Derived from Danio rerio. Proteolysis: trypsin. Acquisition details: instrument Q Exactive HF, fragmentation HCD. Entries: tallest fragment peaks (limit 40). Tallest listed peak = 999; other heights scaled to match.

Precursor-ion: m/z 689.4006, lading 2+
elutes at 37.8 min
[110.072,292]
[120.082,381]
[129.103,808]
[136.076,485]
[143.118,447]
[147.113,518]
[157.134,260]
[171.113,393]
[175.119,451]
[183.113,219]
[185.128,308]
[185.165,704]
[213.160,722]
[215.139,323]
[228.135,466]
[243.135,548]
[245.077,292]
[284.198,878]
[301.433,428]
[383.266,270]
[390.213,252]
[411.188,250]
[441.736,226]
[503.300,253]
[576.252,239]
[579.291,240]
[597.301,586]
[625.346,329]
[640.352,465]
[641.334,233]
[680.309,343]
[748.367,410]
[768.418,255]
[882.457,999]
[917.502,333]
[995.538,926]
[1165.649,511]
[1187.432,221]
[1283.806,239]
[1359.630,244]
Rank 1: VLAVLNQHLNTR (almost certain)
Modifications: none | Elemental formula: C60H104N20O17 | Precursor error: -1.6 ppm | Intensity explained: 54% | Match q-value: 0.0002 | Protein match: Elongation factor 1-gamma (eef1g, Q6PE25) | Position in protein: 138-149 | Organism: Danio rerio | Measured neutral mass: 1376.787 Da | Order taken from the database: V1-L2, N10-T11
Peak identities:
[110.072,292] = Imm-H
[120.082,381] = unknown
[129.103,808] = unknown
[136.076,485] = unknown
[143.118,447] = internal-AV-CO
[147.113,518] = unknown
[157.134,260] = internal-LA-CO
[171.113,393] = internal-AV
[175.119,451] = y1
[183.113,219] = unknown
[185.128,308] = internal-LA
[185.165,704] = a2
[213.160,722] = b2
[215.139,323] = unknown
[228.135,466] = internal-LN
[243.135,548] = unknown
[245.077,292] = unknown
[284.198,878] = b3
[301.433,428] = unknown
[383.266,270] = b4
[390.213,252] = y3
[411.188,250] = unknown
[441.736,226] = y7(2+)
[503.300,253] = y4
[576.252,239] = unknown
[579.291,240] = unknown
[597.301,586] = unknown
[625.346,329] = unknown
[640.352,465] = y5
[641.334,233] = unknown
[680.309,343] = unknown
[748.367,410] = unknown
[768.418,255] = y6
[882.457,999] = y7
[917.502,333] = unknown
[995.538,926] = y8
[1165.649,511] = y10
[1187.432,221] = unknown
[1283.806,239] = unknown
[1359.630,244] = unknown